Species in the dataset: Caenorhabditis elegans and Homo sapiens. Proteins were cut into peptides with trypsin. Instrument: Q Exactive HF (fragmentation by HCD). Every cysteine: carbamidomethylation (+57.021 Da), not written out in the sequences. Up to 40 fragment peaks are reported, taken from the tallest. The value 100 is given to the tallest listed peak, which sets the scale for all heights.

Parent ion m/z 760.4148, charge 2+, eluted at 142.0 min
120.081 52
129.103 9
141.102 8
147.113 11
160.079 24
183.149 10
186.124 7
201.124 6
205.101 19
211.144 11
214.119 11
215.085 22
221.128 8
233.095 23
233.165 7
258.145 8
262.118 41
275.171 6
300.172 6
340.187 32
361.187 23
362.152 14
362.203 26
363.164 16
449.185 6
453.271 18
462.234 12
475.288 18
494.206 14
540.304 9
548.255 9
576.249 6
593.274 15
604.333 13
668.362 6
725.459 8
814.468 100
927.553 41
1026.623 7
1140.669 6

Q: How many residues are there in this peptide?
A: It has 13 residues.

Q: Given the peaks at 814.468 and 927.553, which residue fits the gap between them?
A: The gap amounts to 113.085; the matching residue is leucine or isoleucine (L/I) at residue mass 113.084.

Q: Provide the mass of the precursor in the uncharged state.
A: By the relation M = (m/z − 1.00728) × 2, M is 1518.815 Da.

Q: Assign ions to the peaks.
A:
* 147.113 = y1
* 275.171 = y2
* 362.203 = y3
* 475.288 = y4
* 604.333 = y5
* 814.468 = y7
* 927.553 = y8
* 1026.623 = y9
* 1140.669 = y10
* 233.095 = b2
* 494.206 = b4
* 593.274 = b5
* 129.103 = y1-H2O
* 258.145 = y2-NH3
* 215.085 = b2-H2O
* 362.152 = b3-H2O
* 576.249 = b5-NH3
* 205.101 = a2
* 183.149 = internal IP-CO
* 186.124 = internal NV-CO
* 201.124 = internal LS
* 211.144 = internal IP
* 214.119 = internal NV
* 262.118 = internal FN
* 340.187 = internal PLE
* 361.187 = internal FNV
* 363.164 = internal TFN
* 453.271 = internal IPLE
* 462.234 = internal TFNV
* 540.304 = internal PLELS
* 668.362 = internal PLELSQ
* 120.081 = Imm-F

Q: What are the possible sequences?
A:
1) MTFNVIPLELSQK - 99%

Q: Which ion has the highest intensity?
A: Ion y7 is the peak at m/z 814.468: the last 7 residues (PLELSQK), charge 1+.

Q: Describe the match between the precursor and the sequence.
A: theoretical_mz=760.4131; error=+2.3 ppm.

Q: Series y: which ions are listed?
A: y1, y2, y3, y4, y5, y7, y8, y9 and y10.